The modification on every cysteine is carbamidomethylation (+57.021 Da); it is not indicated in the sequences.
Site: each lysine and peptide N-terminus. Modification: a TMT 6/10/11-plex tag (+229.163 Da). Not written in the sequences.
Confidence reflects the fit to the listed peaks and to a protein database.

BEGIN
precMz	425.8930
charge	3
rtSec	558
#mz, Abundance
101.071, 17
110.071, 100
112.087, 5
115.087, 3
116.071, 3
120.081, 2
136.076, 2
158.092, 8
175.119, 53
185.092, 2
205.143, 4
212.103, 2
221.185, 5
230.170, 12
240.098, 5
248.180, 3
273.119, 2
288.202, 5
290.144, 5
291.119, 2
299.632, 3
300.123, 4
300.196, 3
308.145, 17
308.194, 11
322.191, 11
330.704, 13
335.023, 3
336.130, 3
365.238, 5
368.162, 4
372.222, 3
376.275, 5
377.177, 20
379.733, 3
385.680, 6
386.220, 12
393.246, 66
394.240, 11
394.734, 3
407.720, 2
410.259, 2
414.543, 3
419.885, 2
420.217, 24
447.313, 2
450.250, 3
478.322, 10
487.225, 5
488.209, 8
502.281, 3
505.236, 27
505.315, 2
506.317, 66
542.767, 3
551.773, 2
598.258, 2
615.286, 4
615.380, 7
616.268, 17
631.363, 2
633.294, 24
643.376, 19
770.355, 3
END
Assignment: YLHQQSDR
ID confidence: 99%
Mods: only the fixed ones
Elemental formula: C52[13C]4H87N16[15N]O17
Mass error: +0.1 ppm
Explained intensity: 72%
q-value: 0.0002
Fragment matches:
175.12,y1
290.14,y2
377.18,y3
505.24,y4
633.29,y5
770.36,y6
385.68,y6(2+)
506.32,b2
643.38,b3
322.19,b3(2+)
386.22,b4(2+)
450.25,b5(2+)
158.09,y1-NH3
273.12,y2-NH3
487.23,y4-H2O
488.21,y4-NH3
615.29,y5-H2O
616.27,y5-NH3
308.15,y5-H2O(2+)
542.77,b7-NH3(2+)
365.24,a1
478.32,a2
615.38,a3
419.89,parent-H2O(3+)
420.22,parent-NH3(3+)
101.07,Q immonium
110.07,H immonium
112.09,R-NH3 immonium
136.08,Y immonium
230.17,intact tag

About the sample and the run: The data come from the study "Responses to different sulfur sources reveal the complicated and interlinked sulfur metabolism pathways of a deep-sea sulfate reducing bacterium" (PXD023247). Derived from Oceanidesulfovibrio marinus. Experimental condition: run type: fraction series; strain: CS1; material: cells. The proteins underwent trypsin digestion. Tandem mass spectra were obtained on Q Exactive Plus by means of HCD fragmentation.